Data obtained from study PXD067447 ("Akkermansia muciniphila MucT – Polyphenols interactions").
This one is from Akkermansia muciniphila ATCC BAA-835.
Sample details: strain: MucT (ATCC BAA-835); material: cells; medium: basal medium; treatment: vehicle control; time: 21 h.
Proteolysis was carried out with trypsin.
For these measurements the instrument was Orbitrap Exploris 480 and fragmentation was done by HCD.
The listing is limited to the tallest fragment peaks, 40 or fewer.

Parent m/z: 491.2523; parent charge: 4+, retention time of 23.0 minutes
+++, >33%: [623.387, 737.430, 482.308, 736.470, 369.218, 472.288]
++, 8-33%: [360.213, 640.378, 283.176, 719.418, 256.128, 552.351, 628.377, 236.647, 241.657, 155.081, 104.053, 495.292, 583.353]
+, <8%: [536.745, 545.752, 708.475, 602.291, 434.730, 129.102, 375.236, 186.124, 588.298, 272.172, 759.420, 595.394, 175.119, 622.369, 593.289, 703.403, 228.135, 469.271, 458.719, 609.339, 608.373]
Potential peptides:
1. RKQC(pam)EEASSIMGVPSLR, 35%
Measured neutral mass: 1960.980 Da
Labelled peaks: 175.119 = y1, 375.236 = y3, 472.288 = y4, 236.647 = y4^2, 628.377 = y6, 759.420 = y7, 458.719 = b7^2, 545.752 = b9^2, 602.291 = b10^2, 228.135 = y4-NH3^2, 536.745 = b9-H2O^2, 593.289 = b10-H2O^2, 104.053 = imm(M)